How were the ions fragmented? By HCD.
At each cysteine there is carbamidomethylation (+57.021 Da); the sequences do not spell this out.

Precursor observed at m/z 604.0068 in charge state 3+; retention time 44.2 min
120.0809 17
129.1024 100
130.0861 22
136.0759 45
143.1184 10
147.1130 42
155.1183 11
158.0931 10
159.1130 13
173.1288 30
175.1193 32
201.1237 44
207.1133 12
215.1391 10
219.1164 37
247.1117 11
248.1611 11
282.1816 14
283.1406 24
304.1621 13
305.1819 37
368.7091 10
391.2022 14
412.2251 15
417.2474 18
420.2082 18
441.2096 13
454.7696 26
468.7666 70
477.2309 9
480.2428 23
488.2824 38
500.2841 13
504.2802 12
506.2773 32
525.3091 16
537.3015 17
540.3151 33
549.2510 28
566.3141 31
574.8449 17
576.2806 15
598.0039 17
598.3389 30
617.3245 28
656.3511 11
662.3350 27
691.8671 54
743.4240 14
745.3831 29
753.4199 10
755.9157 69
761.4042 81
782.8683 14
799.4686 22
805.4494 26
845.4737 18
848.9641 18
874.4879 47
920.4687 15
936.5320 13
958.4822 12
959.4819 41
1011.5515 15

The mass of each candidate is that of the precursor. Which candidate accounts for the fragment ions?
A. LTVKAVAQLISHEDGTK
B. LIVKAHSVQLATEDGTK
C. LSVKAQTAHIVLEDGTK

Best fit: C

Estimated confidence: confident
Annotated peaks:
y1-H2O	129.1024
y1-NH3	130.0861
y1	147.1130
a2	173.1288
b2	201.1237
y2	248.1611
b3-H2O	282.1816
y3	305.1819
y4	420.2082
b9^2	468.7666
y14^3	504.2802
y9^2	506.2773
b10^2	525.3091
y15^3	537.3015
y5	549.2510
y16^3	566.3141
b11^2	574.8449
precursor-H2O^3	598.0039
precursor-H2O^3 iso1	598.3389
y12^2	656.3511
y6	662.3350
y13^2	691.8671
b14^2	753.4199
y14^2	755.9157
y7	761.4042
b8	799.4686
y15^2	805.4494
y16^2	848.9641
y8	874.4879
b9	936.5320
y9	1011.5515